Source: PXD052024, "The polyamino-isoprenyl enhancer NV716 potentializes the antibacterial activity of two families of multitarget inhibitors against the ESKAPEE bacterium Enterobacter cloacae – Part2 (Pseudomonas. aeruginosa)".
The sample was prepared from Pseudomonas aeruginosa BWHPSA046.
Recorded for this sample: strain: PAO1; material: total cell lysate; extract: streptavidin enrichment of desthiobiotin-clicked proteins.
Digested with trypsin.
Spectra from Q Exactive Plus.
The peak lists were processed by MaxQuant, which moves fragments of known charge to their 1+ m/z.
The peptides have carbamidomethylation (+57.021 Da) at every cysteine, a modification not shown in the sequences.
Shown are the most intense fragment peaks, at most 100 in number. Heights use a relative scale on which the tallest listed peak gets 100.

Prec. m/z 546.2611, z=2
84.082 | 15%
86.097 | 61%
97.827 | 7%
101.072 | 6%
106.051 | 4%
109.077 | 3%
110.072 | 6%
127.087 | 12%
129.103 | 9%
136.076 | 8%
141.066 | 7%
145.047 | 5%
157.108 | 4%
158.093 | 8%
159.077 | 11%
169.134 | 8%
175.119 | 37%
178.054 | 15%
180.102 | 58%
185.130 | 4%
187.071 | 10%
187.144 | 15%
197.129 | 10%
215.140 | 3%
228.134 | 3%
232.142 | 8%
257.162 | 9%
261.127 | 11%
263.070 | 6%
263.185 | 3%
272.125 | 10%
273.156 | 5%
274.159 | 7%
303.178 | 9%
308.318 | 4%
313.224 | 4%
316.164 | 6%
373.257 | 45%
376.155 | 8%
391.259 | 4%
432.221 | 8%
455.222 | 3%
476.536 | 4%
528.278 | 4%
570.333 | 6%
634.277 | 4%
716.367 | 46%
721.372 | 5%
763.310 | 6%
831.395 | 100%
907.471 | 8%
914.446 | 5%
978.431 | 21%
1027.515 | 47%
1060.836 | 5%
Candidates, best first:
* LM[+15.9949]DGLNEAGR	0.99
Modifications: oxidation on M2; Elemental formula: C43H74N14O17S; Precursor error: -0.1 ppm; Explained intensity: 46%; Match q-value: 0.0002; Protein: UDP-N-acetyl-D-glucosamine 6-dehydrogenase (wbpA, G3XD94); Position in protein: 313-322; Stretches of unproven order: G4-N6
Ions assigned:
175.119	y1 +R
232.142	y2 +G
303.178	y3 +A
432.221	y4 +E
716.367	y7 +GLN
831.395	y8 +D
978.431	y9 +M[+15.9949]
261.127	b2 +LM[+15.9949]
376.155	b3 +D
157.108	y1-H2O
158.093	y1-NH3
197.129	b2-CH4SO
228.134	int. LN
263.070	int. M[+15.9949]D
86.097	immonium L/I